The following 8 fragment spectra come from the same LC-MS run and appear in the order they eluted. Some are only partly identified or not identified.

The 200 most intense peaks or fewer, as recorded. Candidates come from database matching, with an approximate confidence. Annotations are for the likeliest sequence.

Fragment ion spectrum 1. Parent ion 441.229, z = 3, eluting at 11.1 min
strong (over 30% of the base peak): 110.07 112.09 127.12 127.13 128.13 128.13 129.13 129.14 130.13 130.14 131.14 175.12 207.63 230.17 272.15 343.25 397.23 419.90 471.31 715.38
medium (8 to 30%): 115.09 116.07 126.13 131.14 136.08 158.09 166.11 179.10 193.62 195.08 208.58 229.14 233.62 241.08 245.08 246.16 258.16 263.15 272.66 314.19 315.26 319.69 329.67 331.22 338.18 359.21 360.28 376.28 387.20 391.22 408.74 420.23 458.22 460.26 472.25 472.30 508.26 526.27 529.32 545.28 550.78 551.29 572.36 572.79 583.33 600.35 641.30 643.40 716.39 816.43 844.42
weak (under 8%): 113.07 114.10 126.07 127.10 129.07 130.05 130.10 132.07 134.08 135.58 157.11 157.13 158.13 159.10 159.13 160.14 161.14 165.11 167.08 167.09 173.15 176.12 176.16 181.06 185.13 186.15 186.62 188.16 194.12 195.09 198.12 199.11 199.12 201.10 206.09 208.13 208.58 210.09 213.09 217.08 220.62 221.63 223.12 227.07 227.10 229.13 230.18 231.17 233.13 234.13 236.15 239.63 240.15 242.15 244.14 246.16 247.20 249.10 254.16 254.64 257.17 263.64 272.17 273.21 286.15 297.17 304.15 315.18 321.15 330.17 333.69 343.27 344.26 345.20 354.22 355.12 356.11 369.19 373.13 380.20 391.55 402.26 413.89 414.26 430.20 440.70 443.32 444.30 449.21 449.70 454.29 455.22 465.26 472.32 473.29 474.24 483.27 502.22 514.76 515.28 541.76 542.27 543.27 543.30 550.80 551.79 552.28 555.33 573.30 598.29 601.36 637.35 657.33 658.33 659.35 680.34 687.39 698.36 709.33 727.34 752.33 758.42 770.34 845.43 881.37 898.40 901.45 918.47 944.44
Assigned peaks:
175.12,y(1)
331.22,y(2)
166.11,y(2)++
239.63,y(3)++
304.15,y(4)++
343.25,b(1)
471.31,b(2)
600.35,b(3)
715.38,b(4)
844.42,b(5)
157.11,y(1)-H2O
158.09,y(1)-NH3
314.19,y(2)-NH3
414.26,y(3)-CH4SO
207.63,y(3)-CH4SO++
543.30,y(4)-CH4SO
272.15,y(4)-CH4SO++
658.33,y(5)-CH4SO
454.29,b(2)-NH3
583.33,b(3)-NH3
698.36,b(4)-NH3
315.26,a(1)
443.32,a(2)
572.36,a(3)
687.39,a(4)
816.43,a(5)
419.90,precursor-CH4SO+++
355.12,int(QED-H2O)
373.13,int(QED)
112.09,imm(R-NH3)
230.17,cleaved tag
126.13,reporter
127.12,reporter
127.13,reporter
128.13,reporter
128.13,reporter
129.13,reporter
129.14,reporter
130.13,reporter
130.14,reporter
131.14,reporter
131.14,reporter
176.12,y(1) M+1
208.13,y(3)-CH4SO++ M+1
231.17,cleaved tag M+1
272.66,y(4)-CH4SO++ M+1
344.26,b(1) M+1
420.23,precursor-CH4SO+++ M+1
472.32,b(2) M+1
601.36,b(3) M+1
716.39,b(4) M+1
845.43,b(5) M+1
Potential peptides:
1. (+229.16)-LQEDEM(+15.99)RR (prob. 0.70)
2. (+229.16)-LEQDM(+15.99)ERR (prob. 0.25)
The evidence is split between these peptides.

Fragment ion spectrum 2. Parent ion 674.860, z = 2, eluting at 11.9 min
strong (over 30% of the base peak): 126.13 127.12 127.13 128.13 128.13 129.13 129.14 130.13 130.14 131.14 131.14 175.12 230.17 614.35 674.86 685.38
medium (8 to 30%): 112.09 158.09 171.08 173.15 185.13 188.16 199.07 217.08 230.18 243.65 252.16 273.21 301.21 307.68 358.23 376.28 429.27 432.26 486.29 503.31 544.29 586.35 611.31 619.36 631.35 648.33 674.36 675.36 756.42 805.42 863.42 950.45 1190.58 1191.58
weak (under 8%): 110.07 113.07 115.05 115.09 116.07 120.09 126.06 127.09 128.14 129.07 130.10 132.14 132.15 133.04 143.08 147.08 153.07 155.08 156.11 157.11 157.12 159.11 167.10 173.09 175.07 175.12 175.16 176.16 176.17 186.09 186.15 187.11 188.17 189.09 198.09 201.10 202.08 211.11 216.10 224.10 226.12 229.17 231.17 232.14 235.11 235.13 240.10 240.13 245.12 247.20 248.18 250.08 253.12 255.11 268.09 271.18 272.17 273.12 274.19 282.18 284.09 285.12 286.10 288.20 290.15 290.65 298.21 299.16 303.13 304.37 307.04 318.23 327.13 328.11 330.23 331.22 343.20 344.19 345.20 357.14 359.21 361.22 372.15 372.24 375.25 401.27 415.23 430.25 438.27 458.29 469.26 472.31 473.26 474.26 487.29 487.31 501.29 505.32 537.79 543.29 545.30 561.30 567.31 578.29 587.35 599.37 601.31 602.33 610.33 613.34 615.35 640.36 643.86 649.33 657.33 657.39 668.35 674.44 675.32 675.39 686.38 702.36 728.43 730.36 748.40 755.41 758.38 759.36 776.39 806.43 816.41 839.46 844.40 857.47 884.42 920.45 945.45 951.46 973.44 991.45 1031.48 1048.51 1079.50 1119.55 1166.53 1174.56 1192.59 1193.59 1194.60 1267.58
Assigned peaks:
376.28,y(1)
505.32,y(2)
619.36,y(3)
748.40,y(4)
805.42,y(5)
920.45,y(6)
1048.51,y(7)
301.21,b(1)
429.27,b(2)
544.29,b(3)
601.31,b(4)
730.36,b(5)
844.40,b(6)
973.44,b(7)
487.31,y(2)-H2O
602.33,y(3)-NH3
1031.48,y(7)-NH3
273.21,a(1)
401.27,a(2)
702.36,a(5)
816.41,a(6)
945.45,a(7)
674.86,precursor++
230.17,cleaved tag
126.13,reporter
127.12,reporter
127.13,reporter
128.13,reporter
128.13,reporter
128.14,reporter
129.13,reporter
129.14,reporter
130.13,reporter
130.14,reporter
131.14,reporter
131.14,reporter
132.14,reporter M+1
132.15,reporter M+1
231.17,cleaved tag M+1
545.30,b(3) M+1
675.36,precursor++ M+1
806.43,y(5) M+1
Potential peptides:
1. (+229.16)-AQDGENEK(+229.16) (prob. 0.90)
Chemical formula: C50[13C]8H95N13[15N]2O21
Explained intensity: 53%

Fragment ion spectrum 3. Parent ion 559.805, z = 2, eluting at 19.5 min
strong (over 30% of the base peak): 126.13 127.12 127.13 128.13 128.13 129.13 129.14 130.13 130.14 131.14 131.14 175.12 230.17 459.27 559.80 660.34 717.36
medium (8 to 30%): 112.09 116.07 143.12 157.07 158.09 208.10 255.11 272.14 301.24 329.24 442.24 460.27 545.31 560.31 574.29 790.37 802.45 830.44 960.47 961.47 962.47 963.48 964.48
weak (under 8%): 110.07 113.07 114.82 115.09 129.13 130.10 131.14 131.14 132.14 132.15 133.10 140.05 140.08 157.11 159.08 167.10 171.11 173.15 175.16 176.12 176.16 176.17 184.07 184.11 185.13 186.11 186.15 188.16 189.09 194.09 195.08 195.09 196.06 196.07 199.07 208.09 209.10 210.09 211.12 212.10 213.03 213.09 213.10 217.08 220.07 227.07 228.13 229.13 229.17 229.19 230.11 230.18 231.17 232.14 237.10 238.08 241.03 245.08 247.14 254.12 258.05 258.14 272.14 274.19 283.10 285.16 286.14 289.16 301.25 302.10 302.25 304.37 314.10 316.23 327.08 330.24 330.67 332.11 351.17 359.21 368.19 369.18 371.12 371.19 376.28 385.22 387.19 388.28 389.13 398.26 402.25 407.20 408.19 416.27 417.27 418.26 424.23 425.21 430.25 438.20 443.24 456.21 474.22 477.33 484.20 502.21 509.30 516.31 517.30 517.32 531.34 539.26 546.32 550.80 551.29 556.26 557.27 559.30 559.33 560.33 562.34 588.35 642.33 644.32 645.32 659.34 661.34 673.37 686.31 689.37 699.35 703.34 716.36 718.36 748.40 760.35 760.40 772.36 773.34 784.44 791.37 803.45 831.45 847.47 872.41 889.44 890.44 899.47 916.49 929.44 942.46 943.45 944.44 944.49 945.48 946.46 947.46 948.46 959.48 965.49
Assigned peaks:
175.12,y(1)
289.16,y(2)
402.25,y(3)
459.27,y(4)
574.29,y(5)
703.34,y(6)
790.37,y(7)
329.24,b(1)
416.27,b(2)
545.31,b(3)
660.34,b(4)
717.36,b(5)
830.44,b(6)
944.49,b(7)
157.11,y(1)-H2O
158.09,y(1)-NH3
272.14,y(2)-NH3
385.22,y(3)-NH3
442.24,y(4)-NH3
557.27,y(5)-NH3
686.31,y(6)-NH3
772.36,y(7)-H2O
773.34,y(7)-NH3
398.26,b(2)-H2O
642.33,b(4)-H2O
699.35,b(5)-H2O
301.24,a(1)
388.28,a(2)
517.32,a(3)
689.37,a(5)
802.45,a(6)
916.49,a(7)
550.80,precursor-H2O++
551.29,precursor-NH3++
559.80,precursor++
143.12,int(GI-CO)
171.11,int(GI)
189.09,int(SE-CO)
199.07,int(SE-H2O)
217.08,int(SE)
227.07,int(ED-H2O)
228.13,int(IN)
245.08,int(ED)
285.16,int(GIN)
286.14,int(DGI)
302.10,int(EDG)
314.10,int(SED-H2O)
332.11,int(SED)
389.13,int(SEDG)
112.09,imm(R-NH3)
230.17,cleaved tag
126.13,reporter
127.12,reporter
127.13,reporter
128.13,reporter
128.13,reporter
129.13,reporter
129.13,reporter
129.14,reporter
130.13,reporter
130.14,reporter
131.14,reporter
131.14,reporter
131.14,reporter
131.14,reporter
132.14,reporter M+1
132.15,reporter M+1
176.12,y(1) M+1
231.17,cleaved tag M+1
302.25,a(1) M+1
330.24,b(1) M+1
417.27,b(2) M+1
443.24,y(4)-NH3 M+1
460.27,y(4) M+1
546.32,b(3) M+1
560.31,precursor++ M+1
661.34,b(4) M+1
718.36,b(5) M+1
791.37,y(7) M+1
803.45,a(6) M+1
831.45,b(6) M+1
Potential peptides:
1. (+229.16)-VSEDGINR (prob. 0.99)
Chemical formula: C43[13C]4H80N13[15N]O17
Explained intensity: 76%

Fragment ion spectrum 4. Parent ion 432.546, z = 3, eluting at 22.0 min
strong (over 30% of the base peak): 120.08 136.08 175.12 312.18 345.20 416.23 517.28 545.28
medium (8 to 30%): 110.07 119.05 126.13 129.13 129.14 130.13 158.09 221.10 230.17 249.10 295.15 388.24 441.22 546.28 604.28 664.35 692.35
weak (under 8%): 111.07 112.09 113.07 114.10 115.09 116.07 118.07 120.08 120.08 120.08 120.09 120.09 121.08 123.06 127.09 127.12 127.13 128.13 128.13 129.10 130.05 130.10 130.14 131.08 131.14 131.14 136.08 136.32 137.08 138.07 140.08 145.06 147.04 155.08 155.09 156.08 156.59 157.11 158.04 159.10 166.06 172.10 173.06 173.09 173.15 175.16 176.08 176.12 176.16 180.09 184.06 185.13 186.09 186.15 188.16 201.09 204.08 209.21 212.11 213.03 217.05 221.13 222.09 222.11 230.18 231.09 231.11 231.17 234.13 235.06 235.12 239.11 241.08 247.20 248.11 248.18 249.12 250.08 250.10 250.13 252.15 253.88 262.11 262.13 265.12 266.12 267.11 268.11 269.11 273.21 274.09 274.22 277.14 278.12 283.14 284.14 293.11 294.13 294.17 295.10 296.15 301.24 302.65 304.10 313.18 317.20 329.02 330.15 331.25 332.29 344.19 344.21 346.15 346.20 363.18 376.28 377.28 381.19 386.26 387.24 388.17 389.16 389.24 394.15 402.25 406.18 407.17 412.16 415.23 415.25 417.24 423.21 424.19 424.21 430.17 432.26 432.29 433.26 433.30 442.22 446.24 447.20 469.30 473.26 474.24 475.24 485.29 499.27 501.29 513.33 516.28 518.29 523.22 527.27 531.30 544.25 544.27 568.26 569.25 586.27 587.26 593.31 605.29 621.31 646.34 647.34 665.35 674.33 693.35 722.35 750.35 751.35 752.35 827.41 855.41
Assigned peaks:
175.12,y(1)
312.18,y(2)
156.59,y(2)++
441.22,y(3)
604.28,y(4)
302.65,y(4)++
751.35,y(5)
345.20,b(1)
416.23,b(2)
545.28,b(3)
692.35,b(4)
855.41,b(5)
157.11,y(1)-H2O
158.09,y(1)-NH3
294.17,y(2)-H2O
295.15,y(2)-NH3
423.21,y(3)-H2O
424.19,y(3)-NH3
212.11,y(3)-H2O++
586.27,y(4)-H2O
587.26,y(4)-NH3
294.13,y(4)-NH3++
527.27,b(3)-H2O
674.33,b(4)-H2O
317.20,a(1)
388.24,a(2)
517.28,a(3)
664.35,a(4)
827.41,a(5)
173.09,int(AE-CO)
201.09,int(AE)
239.11,int(EH-CO)
249.10,int(EH-H2O)
265.12,int(YE-CO)
267.11,int(EH)
293.11,int(YE)
412.16,int(YEH-H2O)
430.17,int(YEH)
110.07,imm(H)
112.09,imm(R-NH3)
120.08,imm(F)
136.08,imm(Y)
230.17,cleaved tag
126.13,reporter
127.12,reporter
127.13,reporter
128.13,reporter
128.13,reporter
129.13,reporter
129.14,reporter
130.13,reporter
130.14,reporter
131.14,reporter
131.14,reporter
111.07,imm(H) M+1
137.08,imm(Y) M+1
159.10,y(1)-NH3 M+1
176.12,y(1) M+1
250.10,int(EH-H2O) M+1
268.11,int(EH) M+1
296.15,y(2)-NH3 M+1
313.18,y(2) M+1
346.20,b(1) M+1
389.24,a(2) M+1
417.24,b(2) M+1
424.21,y(3)-H2O M+1
442.22,y(3) M+1
518.29,a(3) M+1
546.28,b(3) M+1
605.29,y(4) M+1
665.35,a(4) M+1
693.35,b(4) M+1
752.35,y(5) M+1
Potential peptides:
1. (+229.16)-DAEFYEHR (prob. 0.99)
Chemical formula: C55[13C]4H83N14[15N]O18
Explained intensity: 81%

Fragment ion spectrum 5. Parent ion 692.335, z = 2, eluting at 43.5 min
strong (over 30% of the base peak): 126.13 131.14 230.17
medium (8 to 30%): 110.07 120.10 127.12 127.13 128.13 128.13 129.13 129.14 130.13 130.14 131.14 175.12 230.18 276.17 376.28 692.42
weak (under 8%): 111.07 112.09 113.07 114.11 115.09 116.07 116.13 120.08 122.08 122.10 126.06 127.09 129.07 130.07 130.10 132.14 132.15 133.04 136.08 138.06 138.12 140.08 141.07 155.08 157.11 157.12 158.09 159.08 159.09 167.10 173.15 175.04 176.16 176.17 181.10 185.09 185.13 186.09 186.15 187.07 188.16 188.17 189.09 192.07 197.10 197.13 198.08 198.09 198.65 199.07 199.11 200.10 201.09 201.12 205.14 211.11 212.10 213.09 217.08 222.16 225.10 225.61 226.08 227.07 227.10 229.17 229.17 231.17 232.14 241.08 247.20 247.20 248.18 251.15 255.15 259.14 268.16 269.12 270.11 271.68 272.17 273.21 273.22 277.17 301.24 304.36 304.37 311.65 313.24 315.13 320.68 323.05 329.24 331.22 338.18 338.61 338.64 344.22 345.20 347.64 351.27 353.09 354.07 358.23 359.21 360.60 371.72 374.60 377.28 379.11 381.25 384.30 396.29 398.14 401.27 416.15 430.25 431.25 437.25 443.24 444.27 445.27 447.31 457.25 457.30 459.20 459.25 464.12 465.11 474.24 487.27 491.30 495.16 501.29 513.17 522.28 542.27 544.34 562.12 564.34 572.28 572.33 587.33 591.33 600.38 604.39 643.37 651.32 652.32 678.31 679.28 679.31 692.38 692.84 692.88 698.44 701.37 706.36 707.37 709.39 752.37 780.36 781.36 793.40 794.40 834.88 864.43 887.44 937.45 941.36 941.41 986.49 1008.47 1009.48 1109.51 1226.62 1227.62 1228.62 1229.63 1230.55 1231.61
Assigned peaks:
175.12,y(1)
276.17,y(2)
678.31,y(6)
329.24,b(1)
444.27,b(2)
591.33,b(3)
706.36,b(4)
793.40,b(5)
864.43,b(6)
157.11,y(1)-H2O
158.09,y(1)-NH3
259.14,y(2)-NH3
301.24,a(1)
112.09,imm(R-NH3)
120.08,imm(F)
230.17,cleaved tag
126.13,reporter
127.12,reporter
127.13,reporter
128.13,reporter
128.13,reporter
129.13,reporter
129.14,reporter
130.13,reporter
130.14,reporter
131.14,reporter
131.14,reporter
132.14,reporter M+1
132.15,reporter M+1
231.17,cleaved tag M+1
277.17,y(2) M+1
445.27,b(2) M+1
679.31,y(6) M+1
707.37,b(4) M+1
Potential peptides:
1. (+229.16)-VDFDSAEDTR (prob. 0.99)
Chemical formula: C55[13C]4H91N14[15N]O23
Explained intensity: 58%

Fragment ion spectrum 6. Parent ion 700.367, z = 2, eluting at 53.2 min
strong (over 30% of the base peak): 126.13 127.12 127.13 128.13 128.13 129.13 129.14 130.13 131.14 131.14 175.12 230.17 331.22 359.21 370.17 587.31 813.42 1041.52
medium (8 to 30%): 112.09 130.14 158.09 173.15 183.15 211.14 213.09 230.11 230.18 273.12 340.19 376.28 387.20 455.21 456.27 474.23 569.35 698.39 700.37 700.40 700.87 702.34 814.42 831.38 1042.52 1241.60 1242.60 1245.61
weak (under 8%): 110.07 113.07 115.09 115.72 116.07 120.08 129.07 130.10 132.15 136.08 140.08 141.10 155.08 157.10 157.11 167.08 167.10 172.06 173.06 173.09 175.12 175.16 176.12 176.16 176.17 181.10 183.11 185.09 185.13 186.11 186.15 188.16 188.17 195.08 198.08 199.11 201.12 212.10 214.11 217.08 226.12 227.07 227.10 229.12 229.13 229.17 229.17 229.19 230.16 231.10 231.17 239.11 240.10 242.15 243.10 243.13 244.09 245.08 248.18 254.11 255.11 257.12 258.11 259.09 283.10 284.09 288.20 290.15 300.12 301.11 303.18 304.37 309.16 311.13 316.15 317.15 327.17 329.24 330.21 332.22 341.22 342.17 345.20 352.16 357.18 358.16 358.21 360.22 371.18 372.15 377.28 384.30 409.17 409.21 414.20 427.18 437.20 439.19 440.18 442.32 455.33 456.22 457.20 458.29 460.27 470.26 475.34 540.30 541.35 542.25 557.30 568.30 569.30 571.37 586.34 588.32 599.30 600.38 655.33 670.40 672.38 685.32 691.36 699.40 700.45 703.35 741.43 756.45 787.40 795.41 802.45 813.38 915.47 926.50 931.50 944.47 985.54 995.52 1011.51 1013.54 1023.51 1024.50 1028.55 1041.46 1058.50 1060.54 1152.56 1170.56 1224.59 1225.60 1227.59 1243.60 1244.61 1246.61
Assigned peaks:
175.12,y(1)
290.15,y(2)
387.20,y(3)
474.23,y(4)
587.31,y(5)
702.34,y(6)
831.38,y(7)
944.47,y(8)
1041.52,y(9)
359.21,b(1)
456.27,b(2)
569.35,b(3)
698.39,b(4)
813.42,b(5)
926.50,b(6)
1013.54,b(7)
157.11,y(1)-H2O
158.09,y(1)-NH3
273.12,y(2)-NH3
370.17,y(3)-NH3
456.22,y(4)-H2O
457.20,y(4)-NH3
569.30,y(5)-H2O
685.32,y(6)-NH3
813.38,y(7)-H2O
1023.51,y(9)-H2O
795.41,b(5)-H2O
995.52,b(7)-H2O
331.22,a(1)
541.35,a(3)
670.40,a(4)
985.54,a(7)
691.36,precursor-H2O++
700.37,precursor++
157.10,int(SP-CO)
167.08,int(SP-H2O)
183.11,int(LS-H2O)
183.15,int(PI-CO)
185.09,int(SP)
201.12,int(LS)
211.14,int(PI)
213.09,int(PD)
217.08,int(ED-CO)
227.07,int(ED-H2O)
229.12,int(DL)
243.13,int(IE)
245.08,int(ED)
300.12,int(SPD)
316.15,int(DLS)
340.19,int(PIE)
358.16,int(IED)
455.21,int(PIED)
568.30,int(PIEDL)
655.33,int(PIEDLS)
112.09,imm(R-NH3)
230.17,cleaved tag
126.13,reporter
127.12,reporter
127.13,reporter
128.13,reporter
128.13,reporter
129.13,reporter
129.14,reporter
130.13,reporter
130.14,reporter
131.14,reporter
131.14,reporter
132.15,reporter M+1
176.12,y(1) M+1
231.17,cleaved tag M+1
332.22,a(1) M+1
360.22,b(1) M+1
371.18,y(3)-NH3 M+1
588.32,y(5) M+1
699.40,b(4) M+1
700.87,precursor++ M+1
703.35,y(6) M+1
814.42,b(5) M+1
1024.50,y(9)-H2O M+1
1042.52,y(9) M+1
Potential peptides:
1. (+229.16)-EPIEDLSPDR (prob. 0.99)
Chemical formula: C57[13C]4H99N14[15N]O22
Explained intensity: 77%

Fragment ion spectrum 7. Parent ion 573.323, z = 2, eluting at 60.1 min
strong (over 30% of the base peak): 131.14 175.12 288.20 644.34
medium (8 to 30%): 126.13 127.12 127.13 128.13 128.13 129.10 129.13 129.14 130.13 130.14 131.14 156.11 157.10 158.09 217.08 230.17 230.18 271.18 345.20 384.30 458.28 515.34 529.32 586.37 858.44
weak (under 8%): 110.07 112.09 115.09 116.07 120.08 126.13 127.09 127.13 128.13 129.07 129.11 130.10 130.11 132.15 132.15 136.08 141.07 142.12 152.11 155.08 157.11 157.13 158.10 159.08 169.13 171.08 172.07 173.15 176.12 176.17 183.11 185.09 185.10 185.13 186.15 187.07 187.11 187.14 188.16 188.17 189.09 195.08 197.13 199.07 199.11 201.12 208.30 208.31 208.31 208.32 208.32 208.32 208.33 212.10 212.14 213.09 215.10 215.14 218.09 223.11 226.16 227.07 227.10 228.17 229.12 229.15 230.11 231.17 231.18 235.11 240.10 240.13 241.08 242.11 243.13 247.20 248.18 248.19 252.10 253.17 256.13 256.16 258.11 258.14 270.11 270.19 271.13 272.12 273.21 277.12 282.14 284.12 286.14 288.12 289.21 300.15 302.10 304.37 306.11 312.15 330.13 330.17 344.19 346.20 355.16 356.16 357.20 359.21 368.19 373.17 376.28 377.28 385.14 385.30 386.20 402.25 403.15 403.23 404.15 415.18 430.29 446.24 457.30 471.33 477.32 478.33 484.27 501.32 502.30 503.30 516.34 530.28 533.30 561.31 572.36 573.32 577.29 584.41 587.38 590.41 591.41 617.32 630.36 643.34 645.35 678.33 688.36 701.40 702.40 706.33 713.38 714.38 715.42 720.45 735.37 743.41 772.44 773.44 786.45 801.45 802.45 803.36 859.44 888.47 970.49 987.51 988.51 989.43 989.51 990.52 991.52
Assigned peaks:
175.12,y(1)
288.20,y(2)
403.23,y(3)
502.30,y(4)
617.32,y(5)
688.36,y(6)
801.45,y(7)
345.20,b(1)
458.28,b(2)
529.32,b(3)
644.34,b(4)
743.41,b(5)
858.44,b(6)
157.11,y(1)-H2O
158.09,y(1)-NH3
270.19,y(2)-H2O
271.18,y(2)-NH3
386.20,y(3)-NH3
430.29,a(2)
501.32,a(3)
715.42,a(5)
573.32,precursor++
157.13,int(LA-CO)
159.08,int(AD-CO)
185.13,int(LA)
187.07,int(AD)
187.11,int(DV-CO)
201.12,int(DL-CO)
215.10,int(DV)
229.12,int(DL)
286.14,int(ADV)
300.15,int(LAD)
330.13,int(DVD)
112.09,imm(R-NH3)
230.17,cleaved tag
126.13,reporter
126.13,reporter
127.12,reporter
127.13,reporter
127.13,reporter
128.13,reporter
128.13,reporter
128.13,reporter
129.13,reporter
129.14,reporter
130.13,reporter
130.14,reporter
131.14,reporter
131.14,reporter
132.15,reporter M+1
176.12,y(1) M+1
231.17,cleaved tag M+1
289.21,y(2) M+1
346.20,b(1) M+1
503.30,y(4) M+1
645.35,b(4) M+1
802.45,y(7) M+1
859.44,b(6) M+1
Potential peptides:
1. (+229.16)-DLADVDLR (prob. 0.99)
Chemical formula: C46[13C]4H85N12[15N]O17
Explained intensity: 64%

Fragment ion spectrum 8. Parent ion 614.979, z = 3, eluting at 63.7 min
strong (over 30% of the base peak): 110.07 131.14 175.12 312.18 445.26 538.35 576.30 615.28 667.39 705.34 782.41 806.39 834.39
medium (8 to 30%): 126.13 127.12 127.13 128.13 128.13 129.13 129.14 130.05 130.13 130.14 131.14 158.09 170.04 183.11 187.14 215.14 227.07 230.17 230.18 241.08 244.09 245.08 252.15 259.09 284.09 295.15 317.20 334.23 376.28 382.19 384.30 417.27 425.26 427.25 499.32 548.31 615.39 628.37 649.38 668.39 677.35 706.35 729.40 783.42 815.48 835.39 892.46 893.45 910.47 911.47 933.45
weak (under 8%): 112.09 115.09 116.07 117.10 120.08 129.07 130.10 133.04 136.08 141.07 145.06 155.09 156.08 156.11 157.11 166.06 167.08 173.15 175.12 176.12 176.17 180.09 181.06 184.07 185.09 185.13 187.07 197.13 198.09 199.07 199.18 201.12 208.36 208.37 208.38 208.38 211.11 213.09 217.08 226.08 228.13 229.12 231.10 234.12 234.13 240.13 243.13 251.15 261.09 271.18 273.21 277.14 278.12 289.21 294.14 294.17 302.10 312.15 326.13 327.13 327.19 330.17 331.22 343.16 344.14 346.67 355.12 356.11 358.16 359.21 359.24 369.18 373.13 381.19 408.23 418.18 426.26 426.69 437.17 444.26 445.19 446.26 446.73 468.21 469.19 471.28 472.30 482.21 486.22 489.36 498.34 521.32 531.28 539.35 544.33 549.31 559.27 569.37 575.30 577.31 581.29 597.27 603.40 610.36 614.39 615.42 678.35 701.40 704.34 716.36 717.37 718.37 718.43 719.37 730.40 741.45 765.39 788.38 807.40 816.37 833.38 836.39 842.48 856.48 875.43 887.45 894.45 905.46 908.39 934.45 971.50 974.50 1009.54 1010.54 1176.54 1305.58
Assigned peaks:
175.12,y(1)
312.18,y(2)
425.26,y(3)
538.35,y(4)
667.39,y(5)
782.41,y(6)
910.47,y(7)
1009.54,y(8)
317.20,b(1)
445.26,b(2)
576.30,b(3)
705.34,b(4)
834.39,b(5)
933.45,b(6)
1176.54,b(8)
1305.58,b(9)
157.11,y(1)-H2O
158.09,y(1)-NH3
294.17,y(2)-H2O
295.15,y(2)-NH3
408.23,y(3)-NH3
521.32,y(4)-NH3
649.38,y(5)-H2O
765.39,y(6)-NH3
892.46,y(7)-H2O
893.45,y(7)-NH3
446.73,y(7)-H2O++
427.25,b(2)-H2O
559.27,b(3)-NH3
816.37,b(5)-H2O
289.21,a(1)
417.27,a(2)
548.31,a(3)
677.35,a(4)
806.39,a(5)
905.46,a(6)
201.12,int(EV-CO)
211.11,int(EV-H2O)
215.14,int(EL-CO)
217.08,int(DE-CO)
227.07,int(DE-H2O)
228.13,int(VQ)
229.12,int(EV)
231.10,int(EE-CO)
241.08,int(EE-H2O)
243.13,int(EL)
244.09,int(QD)
245.08,int(DE)
251.15,int(IH)
259.09,int(EE)
261.09,int(ME)
343.16,int(VQD)
355.12,int(QDE-H2O)
358.16,int(EEV)
373.13,int(QDE)
486.22,int(EEVQ)
110.07,imm(H)
112.09,imm(R-NH3)
230.17,cleaved tag
126.13,reporter
127.12,reporter
127.13,reporter
128.13,reporter
128.13,reporter
129.13,reporter
129.14,reporter
130.13,reporter
130.14,reporter
131.14,reporter
131.14,reporter
176.12,y(1) M+1
426.26,y(3) M+1
446.26,b(2) M+1
539.35,y(4) M+1
549.31,a(3) M+1
577.31,b(3) M+1
668.39,y(5) M+1
678.35,a(4) M+1
706.35,b(4) M+1
783.42,y(6) M+1
807.40,a(5) M+1
835.39,b(5) M+1
836.39,b(5) M+2
894.45,y(7)-NH3 M+1
911.47,y(7) M+1
934.45,b(6) M+1
1010.54,y(8) M+1
Potential peptides:
1. (+229.16)-SQMEEVQDELIHR (prob. 0.99)
Chemical formula: C74[13C]4H128N21[15N]O27S
Explained intensity: 70%

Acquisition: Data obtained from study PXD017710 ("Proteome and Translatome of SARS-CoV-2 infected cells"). The biological material was derived from Homo sapiens. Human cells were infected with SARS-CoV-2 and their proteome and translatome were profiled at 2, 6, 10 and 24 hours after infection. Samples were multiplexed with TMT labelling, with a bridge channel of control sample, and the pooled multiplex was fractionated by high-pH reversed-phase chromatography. The digesting enzyme was trypsin. Run on Q Exactive HF, fragmented with HCD.